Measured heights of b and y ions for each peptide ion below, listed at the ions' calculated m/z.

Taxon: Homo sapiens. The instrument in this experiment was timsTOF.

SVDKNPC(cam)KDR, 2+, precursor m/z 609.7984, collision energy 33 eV
302.1347 78 b3
578.2715 43 y4
675.3243 100 y5
789.3672 38 y6
1032.4891 88 y8

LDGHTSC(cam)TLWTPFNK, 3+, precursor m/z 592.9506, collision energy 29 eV
229.1183 33 b2
261.1557 20 y2
396.7056 44 y6^2
423.1987 21 b4
505.2769 79 y4
524.2463 32 b5
606.3246 33 y5
611.2784 14 b6
636.7875 46 b11^2
771.3090 21 b7
792.4039 100 y6
832.3803 49 y14^2
872.3567 45 b8
905.4880 10 y7
985.4407 23 b9

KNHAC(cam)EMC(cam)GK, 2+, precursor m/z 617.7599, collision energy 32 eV
364.1649 100 y3
451.2412 68 b4
495.2054 50 y4
611.2719 68 b5
624.2480 67 y5
740.3145 89 b6
784.2786 66 y6
855.3157 96 y7
871.3549 57 b7
992.3747 38 y8
1106.4176 11 y9

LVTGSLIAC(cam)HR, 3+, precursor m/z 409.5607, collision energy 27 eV
472.2085 83 y3
543.2456 71 y4
656.3297 100 y5
769.4138 89 y6
913.4672 45 y8
1014.5150 34 y9

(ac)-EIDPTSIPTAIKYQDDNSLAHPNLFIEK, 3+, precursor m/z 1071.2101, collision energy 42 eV
400.1714 63 b3
895.4407 93 b8
996.4884 66 b9
1016.5104 94 y17^2
1067.5255 50 b10
1072.5233 49 b19^2
1073.0524 100 y18^2
1108.5709 50 y19^2
1159.0947 57 y20^2

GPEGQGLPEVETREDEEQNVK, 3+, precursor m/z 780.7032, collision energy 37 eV
284.1241 31 b3
341.1456 35 b4
488.2827 85 y4
526.2256 61 b6
624.2968 80 y10^2
639.3097 71 b7
688.8181 80 y11^2
738.3522 69 y12^2
746.3679 61 y6
802.8735 73 y13^2
851.4000 60 y14^2
907.9420 51 y15^2
936.4527 74 y16^2
964.4734 27 b10
1000.4820 65 y17^2
1028.9927 60 y18^2
1093.5140 65 y19^2
1093.5160 100 b11
1097.4984 17 b20^2
1475.6973 46 y12

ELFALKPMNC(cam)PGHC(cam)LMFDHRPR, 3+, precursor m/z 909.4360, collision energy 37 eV
243.1339 84 b2
283.1695 88 y4^2
461.2395 40 b4
565.3317 85 y4
574.3235 39 b5
702.4185 65 b6
761.8613 100 y12^2
799.4713 55 b7
1012.9448 80 y16^2
1071.5516 11 y8

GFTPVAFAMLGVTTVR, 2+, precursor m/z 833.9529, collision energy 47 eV
476.2827 39 y4
575.3511 48 y5
632.3726 100 y6
745.4567 39 y7
791.4086 40 b8
876.4971 80 y8
947.5342 46 y9
1094.6027 12 y10
1165.6398 24 y11
1264.7083 40 y12
1361.7610 19 y13

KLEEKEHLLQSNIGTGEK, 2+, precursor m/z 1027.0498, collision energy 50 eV
333.1768 66 y3
434.2245 80 y4
628.3665 100 b5
718.3730 68 y7
894.4680 10 b7
933.4636 50 y9
1007.5520 85 b8
1120.6361 60 b9
1159.6317 47 y11

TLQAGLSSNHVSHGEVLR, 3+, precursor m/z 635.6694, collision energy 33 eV
215.1390 29 b2
343.1976 18 b3
355.7008 45 y6^2
387.2714 21 y3
414.2347 34 b4
516.3140 18 y4
517.2805 20 y9^2
573.3355 28 y5
574.3020 20 y10^2
617.8180 18 y11^2
661.3340 43 y12^2
710.3944 31 y6
717.8760 38 y13^2
746.3868 100 y14^2
781.9053 49 y15^2
797.4265 36 y7
845.9346 58 y16^2
896.4948 34 y8
1033.5537 12 y9
1234.6287 17 y11
1321.6608 33 y12

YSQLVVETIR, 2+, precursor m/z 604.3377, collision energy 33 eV
251.1026 11 b2
288.2030 1 y2
379.1612 32 b3
389.2507 25 y3
492.2453 22 b4
518.2933 35 y4
591.3137 10 b5
617.3617 100 y5
690.3821 6 b6
716.4301 97 y6
819.4247 5 b7
829.5142 66 y7
957.5728 31 y8
1044.6047 14 y9

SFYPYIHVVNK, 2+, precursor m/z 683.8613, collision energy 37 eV
261.1557 27 y2
360.2242 47 y3
398.1711 50 b3
658.2872 14 b5
709.4355 52 y6
872.4988 100 y7
969.5516 54 y8
1132.6150 7 y9